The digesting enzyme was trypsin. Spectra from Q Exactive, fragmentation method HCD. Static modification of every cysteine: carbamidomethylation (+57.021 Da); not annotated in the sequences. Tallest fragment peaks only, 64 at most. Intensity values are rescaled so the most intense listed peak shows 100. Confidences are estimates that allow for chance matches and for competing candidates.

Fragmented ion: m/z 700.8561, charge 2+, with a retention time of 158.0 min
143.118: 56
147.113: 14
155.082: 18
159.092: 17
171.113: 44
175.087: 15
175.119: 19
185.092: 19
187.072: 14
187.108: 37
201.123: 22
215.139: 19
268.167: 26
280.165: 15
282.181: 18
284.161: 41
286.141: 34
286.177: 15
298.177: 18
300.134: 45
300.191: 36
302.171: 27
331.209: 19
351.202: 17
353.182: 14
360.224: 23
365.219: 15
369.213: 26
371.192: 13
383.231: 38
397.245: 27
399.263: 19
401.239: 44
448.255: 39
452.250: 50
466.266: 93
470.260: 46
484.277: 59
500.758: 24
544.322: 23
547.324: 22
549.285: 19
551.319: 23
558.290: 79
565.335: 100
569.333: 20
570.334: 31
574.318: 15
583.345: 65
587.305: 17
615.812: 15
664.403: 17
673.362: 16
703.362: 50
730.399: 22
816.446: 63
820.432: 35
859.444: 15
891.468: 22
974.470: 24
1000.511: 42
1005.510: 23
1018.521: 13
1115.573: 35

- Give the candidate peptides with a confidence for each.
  {"GLDPW[Oxidation]IEVDGGVK": "90%"}

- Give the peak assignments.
  558.290 y10^2+, 816.446 y8, 143.118 a2, 703.362 y7, 171.113 b2, 1000.511 y9-18, 1115.573 y10, 286.141 b3, 500.758 y9-18^2+, 360.224 y4, 549.285 y10-18^2+, 159.092 immonium W, 286.177 y3-17, 574.318 y6, 147.113 y1, 1018.521 y9

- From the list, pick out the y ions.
  y1, y4, y6, y7, y8, y9 and y10.

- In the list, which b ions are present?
  b2 and b3.

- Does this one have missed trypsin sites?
  The peptide contains none.

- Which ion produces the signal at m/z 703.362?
  m/z 703.362 is due to y7, that is, the last 7 residues (EVDGGVK), charge 1+.